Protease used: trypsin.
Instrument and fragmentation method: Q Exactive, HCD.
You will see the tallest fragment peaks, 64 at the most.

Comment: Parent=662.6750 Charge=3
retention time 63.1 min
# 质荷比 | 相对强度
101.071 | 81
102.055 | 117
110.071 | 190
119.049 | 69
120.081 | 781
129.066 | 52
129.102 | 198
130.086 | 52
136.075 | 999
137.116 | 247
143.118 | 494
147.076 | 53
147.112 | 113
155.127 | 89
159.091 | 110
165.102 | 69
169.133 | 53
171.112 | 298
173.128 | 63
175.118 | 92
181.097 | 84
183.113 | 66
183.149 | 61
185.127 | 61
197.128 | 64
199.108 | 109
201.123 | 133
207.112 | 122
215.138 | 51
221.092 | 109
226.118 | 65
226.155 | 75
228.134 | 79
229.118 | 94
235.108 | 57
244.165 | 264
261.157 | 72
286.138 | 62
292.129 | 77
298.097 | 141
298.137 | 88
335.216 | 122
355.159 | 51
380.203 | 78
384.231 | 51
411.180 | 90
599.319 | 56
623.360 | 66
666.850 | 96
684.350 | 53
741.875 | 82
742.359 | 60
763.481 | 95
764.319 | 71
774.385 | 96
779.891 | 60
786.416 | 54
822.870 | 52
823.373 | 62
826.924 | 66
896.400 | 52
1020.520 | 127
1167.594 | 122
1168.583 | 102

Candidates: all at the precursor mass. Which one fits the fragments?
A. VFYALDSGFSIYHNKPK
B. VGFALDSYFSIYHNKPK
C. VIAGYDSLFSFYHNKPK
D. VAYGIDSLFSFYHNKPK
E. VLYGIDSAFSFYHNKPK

Select D (VAYGIDSLFSFYHNKPK).

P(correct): 99%
Fragment ions: {"110.071": "imm. H", "120.081": "imm. F", "129.102": "y1-H2O+", "130.086": "y1-NH3+", "136.075": "imm. Y", "143.118": "a2+", "147.112": "y1+", "171.112": "b2+", "173.128": "int(SL-CO)", "183.113": "int(SL-H2O)", "201.123": "int(SL)", "207.112": "int(AY-CO)", "221.092": "int(YG)", "226.155": "y2-H2O+", "229.118": "int(ID)", "235.108": "int(AY)", "244.165": "y2+", "261.157": "int(LF)", "286.138": "int(GID)", "292.129": "int(AYG)", "380.203": "int(HNK)", "623.360": "y5+", "684.350": "y11++", "741.875": "y12++", "786.416": "y6+", "826.924": "y14++", "1020.520": "y8+", "1167.594": "y9+"}